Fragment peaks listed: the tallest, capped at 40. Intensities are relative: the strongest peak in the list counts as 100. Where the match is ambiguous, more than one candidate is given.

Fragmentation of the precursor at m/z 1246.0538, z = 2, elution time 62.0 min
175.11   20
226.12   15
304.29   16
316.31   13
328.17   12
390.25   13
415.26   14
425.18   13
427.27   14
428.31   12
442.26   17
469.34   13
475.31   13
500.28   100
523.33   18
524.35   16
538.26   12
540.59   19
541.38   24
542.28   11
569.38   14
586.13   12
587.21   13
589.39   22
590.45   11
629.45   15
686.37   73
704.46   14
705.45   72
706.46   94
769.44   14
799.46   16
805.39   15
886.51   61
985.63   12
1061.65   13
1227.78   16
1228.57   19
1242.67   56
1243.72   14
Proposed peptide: [Acetyl]-SNQNTC[Carbamidomethyl]INQM[Oxidation]PC[Carbamidomethyl]VSLGEPVER
Confidence in the match: moderate
Fragment annotation:
y1	175.11
y2	304.29
y4	500.28
y5	629.45
y6	686.37
y7	799.46
y8	886.51
y9	985.63
y11	1242.67
b5	587.21
b2-H2O	226.12
b4-NH3	469.34
b5-H2O	569.38
y11 13C	1243.72

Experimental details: Experimental condition: organism: Salmonella enterica serovar Typhimurium; material: cells; medium: M9CA medium with glucose. Proteolytic enzyme: trypsin. Instrument = Orbitrap Fusion Lumos. Fragments were measured at unit resolution, so match them within 0.5 m/z.